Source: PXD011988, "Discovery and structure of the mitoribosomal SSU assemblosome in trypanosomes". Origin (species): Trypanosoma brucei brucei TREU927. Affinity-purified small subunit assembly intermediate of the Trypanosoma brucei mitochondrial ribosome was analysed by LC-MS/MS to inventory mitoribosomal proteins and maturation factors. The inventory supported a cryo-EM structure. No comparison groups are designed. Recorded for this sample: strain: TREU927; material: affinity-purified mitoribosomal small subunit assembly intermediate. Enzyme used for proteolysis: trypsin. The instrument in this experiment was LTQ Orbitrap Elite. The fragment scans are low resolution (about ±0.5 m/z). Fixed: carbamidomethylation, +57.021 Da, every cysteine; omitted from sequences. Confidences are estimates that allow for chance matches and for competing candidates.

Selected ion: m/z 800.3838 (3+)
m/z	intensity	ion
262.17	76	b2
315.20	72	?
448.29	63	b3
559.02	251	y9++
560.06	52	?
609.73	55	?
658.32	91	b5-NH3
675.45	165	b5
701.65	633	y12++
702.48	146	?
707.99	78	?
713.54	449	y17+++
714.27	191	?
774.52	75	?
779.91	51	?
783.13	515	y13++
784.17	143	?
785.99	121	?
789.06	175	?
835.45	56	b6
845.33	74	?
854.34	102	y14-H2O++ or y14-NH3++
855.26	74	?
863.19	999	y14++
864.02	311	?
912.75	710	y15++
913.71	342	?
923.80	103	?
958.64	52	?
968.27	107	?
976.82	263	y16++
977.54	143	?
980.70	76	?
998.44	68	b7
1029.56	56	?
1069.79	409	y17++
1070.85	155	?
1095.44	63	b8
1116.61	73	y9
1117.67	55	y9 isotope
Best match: FNWQVCYPSTPANYFHVLR
How sure: 0.99
Mods: only the fixed ones | Formula: C113H155N29O28S | Theoretical neutral mass: 2398.1317 Da | Intensity explained: 66% | Bonds covered: 8 of 18 | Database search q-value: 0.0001 | Species: Trypanosoma brucei | Observed mass: 2398.130 Da | Order not fixed by the main ion series: F1-N2, S9-T10, P11-R19